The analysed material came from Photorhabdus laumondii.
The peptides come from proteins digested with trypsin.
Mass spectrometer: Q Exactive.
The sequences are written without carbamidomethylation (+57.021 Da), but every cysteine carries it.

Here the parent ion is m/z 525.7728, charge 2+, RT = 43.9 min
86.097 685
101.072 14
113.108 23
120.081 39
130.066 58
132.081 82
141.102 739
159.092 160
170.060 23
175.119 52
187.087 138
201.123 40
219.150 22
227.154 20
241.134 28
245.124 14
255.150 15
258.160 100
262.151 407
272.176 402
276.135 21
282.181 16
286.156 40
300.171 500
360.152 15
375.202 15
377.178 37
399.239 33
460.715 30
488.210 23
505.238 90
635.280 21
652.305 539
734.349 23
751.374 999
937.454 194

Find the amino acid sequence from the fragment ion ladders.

A precursor at m/z 525.7728 with charge 2+ means a neutral mass of 1049.531 Da.

Here is the y series, read from the C-terminus and starting from water plus a proton (19.018):
y1 175.119: +156.101 = R
y2 262.151: +87.032 = S
y3 377.178: +115.027 = D
y4 505.238: +128.060 = Q
y5 652.305: +147.067 = F
y6 751.374: +99.069 = V
y7 937.454: +186.080 = W
From: last y ion; to: whole peptide (MH+); difference: 113.08 = L/I

b ladder from the N-terminus, baseline proton = 1.007:
b2 300.171: +299.164 = possibly L/I + W (order not shown)
b3 399.239: +99.068 = V

Record: peptide IWVFQDSR, matched; mass 1049.529 Da, calculated. The ladders do not distinguish L from I.

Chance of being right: 0.99
Peak labels: 86.097 L/I immonium, 101.072 Q immonium, 120.081 F immonium, 159.092 W immonium, 175.119 y1, 245.124 y2-NH3, 258.160 int WV-CO, 262.151 y2, 272.176 a2, 276.135 int FQ, 286.156 int WV, 300.171 b2, 360.152 y3-NH3, 375.202 int VFQ, 377.178 y3, 399.239 b3, 460.715 y7-NH3^2, 488.210 y4-NH3, 505.238 y4, 635.280 y5-NH3, 652.305 y5, 734.349 y6-NH3, 751.374 y6, 937.454 y7